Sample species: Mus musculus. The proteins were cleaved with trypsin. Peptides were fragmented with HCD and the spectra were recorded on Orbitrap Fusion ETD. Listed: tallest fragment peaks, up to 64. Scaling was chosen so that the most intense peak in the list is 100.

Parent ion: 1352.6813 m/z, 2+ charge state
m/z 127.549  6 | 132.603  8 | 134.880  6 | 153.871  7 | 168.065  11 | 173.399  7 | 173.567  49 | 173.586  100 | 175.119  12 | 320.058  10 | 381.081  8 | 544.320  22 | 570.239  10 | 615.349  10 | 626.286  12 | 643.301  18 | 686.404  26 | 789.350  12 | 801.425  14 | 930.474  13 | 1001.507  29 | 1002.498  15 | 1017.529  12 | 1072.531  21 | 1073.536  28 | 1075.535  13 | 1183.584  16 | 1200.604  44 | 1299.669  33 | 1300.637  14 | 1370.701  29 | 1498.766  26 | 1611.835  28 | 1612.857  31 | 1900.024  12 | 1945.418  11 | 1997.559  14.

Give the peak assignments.
y1 +R	175.12
y5	544.32
y6 +A	615.35
y7 +A	686.40
y8 +D	801.43
y9 +E	930.47
y10 +A	1001.51
y11 +A	1072.53
y12 +Q	1200.60
y13 +V	1299.67
y14 +A	1370.70
y15 +Q	1498.77
y16 +L	1611.84
b7	643.30
y12-NH3	1183.58
b7-NH3	626.29
b8-NH3	789.35
y11 13C	1073.54

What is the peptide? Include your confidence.
AVEASNAYSSILQAVQAAEDAAGQALR
Confidence: 99%

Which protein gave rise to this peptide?
Laminin subunit alpha-5 (Lama5, Q61001), residues 2520 to 2546 (not unique: other genes encoding it, 1).

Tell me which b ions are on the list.
b7.

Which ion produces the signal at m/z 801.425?
m/z: 801.425 | Ion: y8 | Description: the last 8 residues (DAAGQALR), charge 1+